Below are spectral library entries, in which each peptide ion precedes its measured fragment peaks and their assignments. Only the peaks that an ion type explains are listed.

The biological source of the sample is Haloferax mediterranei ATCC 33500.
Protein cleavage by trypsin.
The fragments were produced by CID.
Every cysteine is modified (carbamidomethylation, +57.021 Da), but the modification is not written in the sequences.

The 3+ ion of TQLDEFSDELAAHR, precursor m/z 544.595
{60.044, 24} (S immonium)
{74.060, 79} (a1)
{86.096, 49} (L/I immonium)
{88.039, 22} (D immonium)
{102.053, 25} (E immonium)
{110.069, 13} (H immonium)
{120.081, 33} (F immonium)
{175.118, 18} (y1)
{202.118, 14} (a2)
{212.105, 13} (b2-H2O)
{213.088, 10} (b2-NH3)
{227.626, 11} (y4++)
{229.119, 19} (int. LD)
{230.113, 84} (b2)
{245.075, 19} (int. DE)
{312.173, 13} (y2)
{339.685, 10} (y6-H2O++)
{343.199, 11} (b3)
{383.216, 21} (y3)
{454.253, 38} (y4)
{523.256, 16} (y9++)
{538.924, 11} (prec-NH3+++)
{567.333, 18} (y5)
{587.273, 8} (b5)
{645.298, 36} (y11++)
{692.822, 8} (y12-H2O++)
{696.372, 18} (y6)
{701.833, 100} (y12++)
{757.346, 17} (y13-NH3++)
{811.405, 17} (y7)
{898.441, 24} (y8)
{1045.502, 8} (y9)
Chance of being right: 0.99

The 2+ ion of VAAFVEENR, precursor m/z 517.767
{72.080, 100} (V immonium)
{143.118, 22} (a2)
{171.111, 20} (b2)
{242.152, 16} (b3)
{289.159, 44} (y2)
{323.666, 10} (y5++)
{389.216, 10} (b4)
{424.209, 18} (y7-NH3++)
{432.713, 22} (y7++)
{488.287, 11} (b5)
{547.248, 42} (y4)
{646.306, 14} (y5)
{793.382, 27} (y6)
{864.414, 34} (y7)
{935.454, 19} (y8)
Chance of being right: 0.99

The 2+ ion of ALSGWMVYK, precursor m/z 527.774
{84.082, 10} (K-NH3 immonium)
{86.096, 68} (L/I immonium)
{157.133, 100} (a2)
{159.092, 15} (W immonium)
{185.128, 36} (b2)
{310.174, 5} (y2)
{331.143, 10} (int. SGW)
{409.249, 5} (y3)
{492.255, 9} (y8++)
{497.241, 10} (b5-H2O)
{518.765, 48} (prec-H2O++)
{540.288, 16} (y4)
{726.359, 9} (y5)
{727.349, 5} (b7-H2O)
{745.376, 6} (b7)
{783.379, 16} (y6)
{852.395, 15} (y7-H2O)
{870.419, 55} (y7)
Chance of being right: 0.99